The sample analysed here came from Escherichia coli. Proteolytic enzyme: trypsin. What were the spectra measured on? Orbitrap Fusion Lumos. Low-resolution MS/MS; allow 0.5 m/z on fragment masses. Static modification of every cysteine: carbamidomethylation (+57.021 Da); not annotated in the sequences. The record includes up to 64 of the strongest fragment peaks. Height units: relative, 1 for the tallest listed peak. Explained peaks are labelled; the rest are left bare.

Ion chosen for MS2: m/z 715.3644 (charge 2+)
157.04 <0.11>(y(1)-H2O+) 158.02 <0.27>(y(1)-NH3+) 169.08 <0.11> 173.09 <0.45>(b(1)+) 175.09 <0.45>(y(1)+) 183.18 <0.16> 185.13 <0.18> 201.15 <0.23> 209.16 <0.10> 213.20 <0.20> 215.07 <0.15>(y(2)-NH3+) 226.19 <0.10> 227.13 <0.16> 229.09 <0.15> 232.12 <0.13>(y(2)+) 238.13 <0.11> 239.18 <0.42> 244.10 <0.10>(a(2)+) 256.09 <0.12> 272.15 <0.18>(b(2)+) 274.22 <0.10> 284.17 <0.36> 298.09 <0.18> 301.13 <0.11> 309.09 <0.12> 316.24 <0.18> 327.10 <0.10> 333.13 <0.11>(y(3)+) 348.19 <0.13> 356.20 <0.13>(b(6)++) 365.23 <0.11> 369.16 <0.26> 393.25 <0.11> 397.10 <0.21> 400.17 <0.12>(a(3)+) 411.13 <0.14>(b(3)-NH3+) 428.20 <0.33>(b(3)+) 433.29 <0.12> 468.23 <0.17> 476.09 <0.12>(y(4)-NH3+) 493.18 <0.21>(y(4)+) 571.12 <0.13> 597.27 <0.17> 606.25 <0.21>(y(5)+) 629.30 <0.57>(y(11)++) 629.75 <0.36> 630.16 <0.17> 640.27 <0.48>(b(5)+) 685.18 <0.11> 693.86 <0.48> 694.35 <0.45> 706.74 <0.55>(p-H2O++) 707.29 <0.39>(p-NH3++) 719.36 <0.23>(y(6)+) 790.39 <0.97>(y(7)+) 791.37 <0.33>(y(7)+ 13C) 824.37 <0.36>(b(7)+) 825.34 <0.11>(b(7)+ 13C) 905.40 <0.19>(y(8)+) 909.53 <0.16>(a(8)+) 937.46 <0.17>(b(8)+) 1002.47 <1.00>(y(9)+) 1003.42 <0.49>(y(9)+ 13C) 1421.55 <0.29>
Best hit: [Carbamyl]-EVRPDAIICTGR 0.90
Mods: carbamylation on the N-terminus | Elemental formula: C58H100N20O20S | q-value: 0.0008 | Residues the ladder does not order: none